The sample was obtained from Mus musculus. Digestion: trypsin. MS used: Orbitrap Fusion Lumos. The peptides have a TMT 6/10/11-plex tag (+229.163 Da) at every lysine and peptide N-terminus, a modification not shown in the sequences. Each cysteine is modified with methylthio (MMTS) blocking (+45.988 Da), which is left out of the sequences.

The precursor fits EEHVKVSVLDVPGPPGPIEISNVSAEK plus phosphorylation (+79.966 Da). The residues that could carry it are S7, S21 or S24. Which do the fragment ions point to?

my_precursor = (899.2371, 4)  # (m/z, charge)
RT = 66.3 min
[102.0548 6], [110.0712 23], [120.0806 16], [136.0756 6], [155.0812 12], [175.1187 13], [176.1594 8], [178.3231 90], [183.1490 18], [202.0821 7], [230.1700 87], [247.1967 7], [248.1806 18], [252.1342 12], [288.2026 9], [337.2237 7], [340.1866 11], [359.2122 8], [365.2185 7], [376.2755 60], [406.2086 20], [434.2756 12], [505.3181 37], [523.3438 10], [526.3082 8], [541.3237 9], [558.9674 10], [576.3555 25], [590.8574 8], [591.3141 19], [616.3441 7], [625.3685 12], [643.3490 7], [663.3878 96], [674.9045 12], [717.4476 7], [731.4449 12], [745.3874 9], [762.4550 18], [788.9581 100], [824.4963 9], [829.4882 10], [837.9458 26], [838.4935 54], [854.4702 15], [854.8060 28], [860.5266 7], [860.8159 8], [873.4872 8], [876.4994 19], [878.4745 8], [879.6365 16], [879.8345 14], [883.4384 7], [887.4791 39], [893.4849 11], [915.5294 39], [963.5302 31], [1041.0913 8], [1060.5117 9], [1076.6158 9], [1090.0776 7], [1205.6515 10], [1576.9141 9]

The peptide is EEHVKVS[Phospho]VLDVPGPPGPIEISNVSAEK, with the modification on S7. S7 fits b(10)(2+) at 837.9458, b(11)(2+) at 887.4791 and y(7) at 963.5302; the alternative, S21, fails to. Modification at S7 explains y(4) at 663.3878, b(11)(2+) at 887.4791 and y(7) at 963.5302; modification at S24 does not.

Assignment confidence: secure
Assigned peaks: E immonium (102.0548), H immonium (110.0712), internal PG (155.0812), internal SN (202.0821), cleaved tag (230.1700), internal PGP (252.1342), internal PIE (340.1866), b(1) (359.2122), internal PGPI (365.2185), y(1) (376.2755), internal PGPPG (406.2086), y(2) (505.3181), b(5)(2+) (541.3237), b(10)(3+) (558.9674), y(3) (576.3555), b(6)(2+) (590.8574), internal PPGPIE (591.3141), b(7)-H3PO4(2+) (625.3685), b(13)(3+) (643.3490), y(4) (663.3878), b(8)-H3PO4(2+) (674.9045), b(9)-H3PO4(2+) (731.4449), y(5) (762.4550), b(10)-H3PO4(2+) (788.9581), b(10)(2+) (837.9458), b(11)-H3PO4(2+) (838.4935), y(6) (876.4994), b(11)-H2O(2+) (878.4745), b(11)(2+) (887.4791), b(13)-H3PO4(2+) (915.5294), y(7) (963.5302), b(16)-H3PO4(2+) (1041.0913), y(8) (1076.6158), b(16)(2+) (1090.0776), y(9) (1205.6515), b(10)-H3PO4 (1576.9141)